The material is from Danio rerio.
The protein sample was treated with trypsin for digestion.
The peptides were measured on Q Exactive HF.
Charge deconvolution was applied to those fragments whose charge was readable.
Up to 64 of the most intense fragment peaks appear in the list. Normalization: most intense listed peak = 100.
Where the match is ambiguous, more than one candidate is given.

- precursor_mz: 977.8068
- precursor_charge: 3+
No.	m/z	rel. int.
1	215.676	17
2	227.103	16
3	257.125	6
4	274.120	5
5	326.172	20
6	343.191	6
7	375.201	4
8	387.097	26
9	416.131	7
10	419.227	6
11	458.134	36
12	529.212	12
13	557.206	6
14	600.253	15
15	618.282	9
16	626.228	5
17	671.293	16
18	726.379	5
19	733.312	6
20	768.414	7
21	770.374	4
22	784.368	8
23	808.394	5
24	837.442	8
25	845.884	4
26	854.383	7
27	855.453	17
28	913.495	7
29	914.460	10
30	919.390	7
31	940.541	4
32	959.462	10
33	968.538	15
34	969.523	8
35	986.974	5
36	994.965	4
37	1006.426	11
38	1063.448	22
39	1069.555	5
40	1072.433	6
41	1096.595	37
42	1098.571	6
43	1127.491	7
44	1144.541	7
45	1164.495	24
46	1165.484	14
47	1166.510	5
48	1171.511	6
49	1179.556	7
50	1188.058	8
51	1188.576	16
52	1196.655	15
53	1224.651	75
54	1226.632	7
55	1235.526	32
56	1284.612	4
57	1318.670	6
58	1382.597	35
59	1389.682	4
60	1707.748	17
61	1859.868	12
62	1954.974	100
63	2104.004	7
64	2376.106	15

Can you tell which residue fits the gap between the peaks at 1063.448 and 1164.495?
The step is 101.047; threonine (T) has residue mass 101.048 and matches it.

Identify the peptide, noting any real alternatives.
- WRPVSAASLQQPEVFATGSWDNENNK, probability 0.99

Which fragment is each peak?
1224.651 b11
1096.595 b10
1382.597 y12
1235.526 y11
1164.495 y10
1063.448 y9
326.172 int PEV
855.453 b8
1707.748 y15
227.103 int PE
968.538 b9
1196.655 a11
2376.106 y22-NH3
1006.426 y8
618.282 y5
837.442 b8-H2O
1188.058 y22-H2O++
768.414 b7
1144.541 y21-H2O++
854.383 y15++
919.390 y7
733.312 y6
343.191 b2
419.227 b8-H2O++
257.125 int QQ
274.120 int SW
375.201 y3
940.541 a9
845.884 y15-NH3++

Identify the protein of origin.
Nucleoporin 43 (nup43, Q6NYF4), residues 18 to 43.